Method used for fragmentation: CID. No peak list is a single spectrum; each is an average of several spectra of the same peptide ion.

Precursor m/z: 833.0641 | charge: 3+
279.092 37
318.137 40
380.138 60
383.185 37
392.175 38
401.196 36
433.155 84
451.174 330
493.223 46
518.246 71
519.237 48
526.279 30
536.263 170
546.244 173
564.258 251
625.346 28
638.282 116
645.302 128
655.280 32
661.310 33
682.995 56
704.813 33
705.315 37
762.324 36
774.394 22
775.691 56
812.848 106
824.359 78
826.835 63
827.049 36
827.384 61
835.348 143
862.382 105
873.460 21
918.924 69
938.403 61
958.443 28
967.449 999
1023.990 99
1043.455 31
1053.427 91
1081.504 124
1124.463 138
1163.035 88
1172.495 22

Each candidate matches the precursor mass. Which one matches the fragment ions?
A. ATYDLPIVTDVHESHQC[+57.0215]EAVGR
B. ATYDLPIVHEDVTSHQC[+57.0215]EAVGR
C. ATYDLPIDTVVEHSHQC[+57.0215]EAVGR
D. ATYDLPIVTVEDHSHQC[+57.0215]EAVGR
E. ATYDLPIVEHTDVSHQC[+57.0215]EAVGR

It is A, ATYDLPIVTDVHESHQC[+57.0215]EAVGR.

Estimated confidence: high
Peak identities: y9+ (1043.455), y10+ (1172.495), y11++ (655.280), y12++ (704.813), y13++ (762.324), y14++ (812.848), y15++ (862.382), y16++ (918.924), y17++ (967.449), y18++ (1023.990), y19++ (1081.504), y20++ (1163.035), y20+++ (775.691), b4+ (451.174), b5+ (564.258), b6+ (661.310), b7+ (774.394), b8+ (873.460), y17-H2O++ (958.443), b3-H2O+ (318.137), b5-H2O+ (546.244), a5+ (536.263), prec-H2O+++ (827.049), prec-NH3+++ (827.384), int YD (279.092), int TYD (380.138), int YDL (392.175), int TYDL (493.223), int PIVTD (526.279), int PIVTDV (625.346), y12++ iso1 (705.315)